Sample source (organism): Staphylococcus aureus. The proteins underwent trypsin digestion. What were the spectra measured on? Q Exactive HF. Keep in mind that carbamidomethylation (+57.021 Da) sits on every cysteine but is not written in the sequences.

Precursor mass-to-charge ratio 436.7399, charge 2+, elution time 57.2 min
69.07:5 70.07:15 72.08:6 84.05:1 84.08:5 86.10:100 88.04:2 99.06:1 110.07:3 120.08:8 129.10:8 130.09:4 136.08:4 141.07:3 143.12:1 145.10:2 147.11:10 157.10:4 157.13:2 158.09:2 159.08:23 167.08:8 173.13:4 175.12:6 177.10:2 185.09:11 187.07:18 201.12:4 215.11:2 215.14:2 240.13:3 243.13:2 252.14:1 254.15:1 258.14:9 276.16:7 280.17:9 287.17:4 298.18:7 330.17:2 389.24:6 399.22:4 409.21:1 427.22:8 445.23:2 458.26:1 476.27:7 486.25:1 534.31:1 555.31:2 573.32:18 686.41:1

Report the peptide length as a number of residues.
8 residues in total.

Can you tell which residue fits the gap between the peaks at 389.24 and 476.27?
Taking the difference yields 87.03, in agreement with serine (S), residue mass 87.03.

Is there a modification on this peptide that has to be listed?
No modification to report.

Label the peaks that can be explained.
147.11 -> y1; 276.16 -> y2; 389.24 -> y3; 476.27 -> y4; 573.32 -> y5; 287.17 -> y5++; 686.41 -> y6; 187.07 -> b2; 129.10 -> y1-H2O; 130.09 -> y1-NH3; 258.14 -> y2-H2O; 458.26 -> y4-H2O; 555.31 -> y5-H2O; 88.04 -> a1; 159.08 -> a2; 157.10 -> internal PS-CO; 167.08 -> internal PS-H2O; 173.13 -> internal SL-CO; 185.09 -> internal PS; 201.12 -> internal SL; 215.14 -> internal LE-CO; 243.13 -> internal LE; 280.17 -> internal IPS-H2O; 298.18 -> internal IPS; 330.17 -> internal SLE; 427.22 -> internal PSLE; 70.07 -> imm. P; 84.05 -> imm. E-H2O; 84.08 -> imm. K-NH3; 86.10 -> imm. L/I

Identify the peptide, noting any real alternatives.
DAIPSLEK
How sure: confident, 99%
Other candidates: n/a

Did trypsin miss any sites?
Count: 0.

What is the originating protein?
Glutamate-1-semialdehyde 2,1-aminomutase 2 (hemL2, Q99T15), residues 104 to 111.

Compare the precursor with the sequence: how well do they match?
From the calculated m/z, 436.7398, an error of +0.2 ppm follows.

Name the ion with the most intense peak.
The annotation at m/z 86.10 is imm. L/I, which stands for the immonium ion of leucine or isoleucine.